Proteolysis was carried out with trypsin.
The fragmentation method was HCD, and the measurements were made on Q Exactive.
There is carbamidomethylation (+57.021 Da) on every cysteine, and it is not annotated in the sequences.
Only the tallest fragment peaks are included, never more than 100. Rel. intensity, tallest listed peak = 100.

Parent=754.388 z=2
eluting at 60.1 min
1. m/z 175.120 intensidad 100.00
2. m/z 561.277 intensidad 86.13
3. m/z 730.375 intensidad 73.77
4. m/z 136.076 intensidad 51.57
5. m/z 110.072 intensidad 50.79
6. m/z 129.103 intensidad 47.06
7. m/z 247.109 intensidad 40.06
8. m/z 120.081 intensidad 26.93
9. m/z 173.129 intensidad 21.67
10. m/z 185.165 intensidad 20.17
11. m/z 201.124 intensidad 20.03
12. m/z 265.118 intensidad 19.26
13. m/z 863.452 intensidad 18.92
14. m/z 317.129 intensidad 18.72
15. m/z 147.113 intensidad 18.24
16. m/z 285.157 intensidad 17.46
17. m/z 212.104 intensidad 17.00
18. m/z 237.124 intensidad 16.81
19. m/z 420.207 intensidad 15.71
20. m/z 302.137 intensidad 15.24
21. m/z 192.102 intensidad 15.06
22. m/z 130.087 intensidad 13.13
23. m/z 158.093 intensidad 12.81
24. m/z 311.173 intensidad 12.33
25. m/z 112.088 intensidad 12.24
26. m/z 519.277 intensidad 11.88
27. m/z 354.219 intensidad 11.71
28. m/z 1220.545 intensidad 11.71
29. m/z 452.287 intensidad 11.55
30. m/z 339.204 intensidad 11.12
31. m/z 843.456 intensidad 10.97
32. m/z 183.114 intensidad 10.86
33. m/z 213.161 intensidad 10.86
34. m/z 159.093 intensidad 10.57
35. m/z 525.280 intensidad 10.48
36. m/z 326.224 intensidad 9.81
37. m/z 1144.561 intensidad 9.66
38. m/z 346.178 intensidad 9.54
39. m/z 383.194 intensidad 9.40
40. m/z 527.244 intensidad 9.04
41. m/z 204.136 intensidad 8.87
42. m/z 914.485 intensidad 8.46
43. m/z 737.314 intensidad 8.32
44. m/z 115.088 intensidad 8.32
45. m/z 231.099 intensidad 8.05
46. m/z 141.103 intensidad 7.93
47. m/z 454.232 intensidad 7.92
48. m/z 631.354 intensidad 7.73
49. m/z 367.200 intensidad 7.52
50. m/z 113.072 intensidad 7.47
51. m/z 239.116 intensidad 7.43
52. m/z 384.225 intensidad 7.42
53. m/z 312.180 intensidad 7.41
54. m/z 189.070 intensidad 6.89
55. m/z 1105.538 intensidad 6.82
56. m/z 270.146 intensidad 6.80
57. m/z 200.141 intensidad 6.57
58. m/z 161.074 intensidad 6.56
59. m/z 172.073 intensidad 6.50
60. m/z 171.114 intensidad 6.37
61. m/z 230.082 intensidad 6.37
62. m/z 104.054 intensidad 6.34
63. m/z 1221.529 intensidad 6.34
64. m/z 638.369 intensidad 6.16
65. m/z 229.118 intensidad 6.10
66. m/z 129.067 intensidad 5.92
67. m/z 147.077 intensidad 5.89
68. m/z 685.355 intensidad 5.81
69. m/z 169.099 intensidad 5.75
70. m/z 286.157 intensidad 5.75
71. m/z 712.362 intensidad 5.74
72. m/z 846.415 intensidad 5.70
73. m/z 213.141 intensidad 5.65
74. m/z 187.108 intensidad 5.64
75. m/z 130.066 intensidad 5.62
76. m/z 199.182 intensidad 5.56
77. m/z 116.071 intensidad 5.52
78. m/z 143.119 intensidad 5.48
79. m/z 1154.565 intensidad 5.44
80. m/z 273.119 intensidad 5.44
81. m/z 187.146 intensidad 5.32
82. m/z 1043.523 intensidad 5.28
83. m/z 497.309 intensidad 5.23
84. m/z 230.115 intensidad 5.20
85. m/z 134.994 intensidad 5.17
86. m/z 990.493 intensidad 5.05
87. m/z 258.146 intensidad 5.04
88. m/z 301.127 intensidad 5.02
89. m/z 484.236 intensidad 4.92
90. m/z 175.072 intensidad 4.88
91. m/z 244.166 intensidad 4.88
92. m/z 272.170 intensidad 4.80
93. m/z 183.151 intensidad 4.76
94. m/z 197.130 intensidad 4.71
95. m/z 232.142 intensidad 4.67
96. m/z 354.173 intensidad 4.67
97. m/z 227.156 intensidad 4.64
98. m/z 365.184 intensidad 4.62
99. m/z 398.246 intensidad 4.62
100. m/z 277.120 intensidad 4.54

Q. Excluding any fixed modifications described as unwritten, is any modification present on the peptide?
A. No, none to report.

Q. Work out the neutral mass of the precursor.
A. That works out to 1506.761 Da: (m/z − 1.00728) × 2.

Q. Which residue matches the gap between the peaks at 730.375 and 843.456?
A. Delta = 113.081; match: leucine or isoleucine (L/I) (residue mass 113.084).

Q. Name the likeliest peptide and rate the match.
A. YTVTEAIPNVSEGK
Estimated probability: 0.99

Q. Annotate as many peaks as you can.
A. 129.103 (y1-H2O), 130.087 (y1-NH3), 136.076 (imm. Y), 147.113 (y1), 187.108 (y2-NH3), 204.136 (y2), 237.124 (a2), 247.109 (b2-H2O), 265.118 (b2), 302.137 (internal TEA), 311.173 (internal PNV), 346.178 (b3-H2O), 420.207 (y4), 519.277 (y5), 527.244 (internal PNVSE), 712.362 (y7-H2O), 730.375 (y7), 843.456 (y8), 914.485 (y9), 1043.523 (y10)

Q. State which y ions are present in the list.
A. y1, y2, y4, y5, y7, y8, y9 and y10.